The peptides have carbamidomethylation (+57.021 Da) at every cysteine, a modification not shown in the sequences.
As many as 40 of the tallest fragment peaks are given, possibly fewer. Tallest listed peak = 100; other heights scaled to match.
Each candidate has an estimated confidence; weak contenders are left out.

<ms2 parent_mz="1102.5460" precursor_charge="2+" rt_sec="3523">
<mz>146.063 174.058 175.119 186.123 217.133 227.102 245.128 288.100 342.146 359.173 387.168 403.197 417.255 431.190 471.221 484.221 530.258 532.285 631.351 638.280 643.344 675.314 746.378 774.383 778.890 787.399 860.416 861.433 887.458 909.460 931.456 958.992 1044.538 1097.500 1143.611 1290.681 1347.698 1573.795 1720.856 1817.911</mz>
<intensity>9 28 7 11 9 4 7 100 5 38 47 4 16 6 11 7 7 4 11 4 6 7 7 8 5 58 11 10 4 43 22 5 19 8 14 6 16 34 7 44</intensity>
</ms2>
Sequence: (+42.01)-MNVPFPEGFVIANDVDNKR (0.99)
Molecular formula: C98H150N26O30S; Error: +1.9 ppm; Intensity explained: 92%; Bonds covered: 16 of 18; Protein: RNA cytosine C(5)-methyltransferase NSUN2 (NSUN2, Q08J23); Position in protein: 202-220; Measured neutral mass: 2203.077 Da; Stretches of unproven order: P6-E7, N17-K18
What each peak is:
  175.12 y(1)
  417.26 y(3)
  532.29 y(4)
  631.35 y(5)
  746.38 y(6)
  860.42 y(7)
  931.46 y(8)
  1044.54 y(9)
  1143.61 y(10)
  1290.68 y(11)
  1347.70 y(12)
  1573.80 y(14)
  787.40 y(14)^2
  1720.86 y(15)
  1817.91 y(16)
  909.46 y(16)^2
  958.99 y(17)^2
  174.06 b(1)
  288.10 b(2)
  387.17 b(3)
  484.22 b(4)
  778.89 y(14)-NH3^2
  146.06 a(1)
  359.17 a(3)
  217.13 int(PF-CO)
  227.10 int(PE)
  245.13 int(PF)
  431.19 int(FPEG)
  471.22 int(PFPE)
  530.26 int(PEGFV)
  643.34 int(PEGFVI)
  675.31 int(PFPEGF)

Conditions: Sample from Homo sapiens. Fragmentation used: HCD.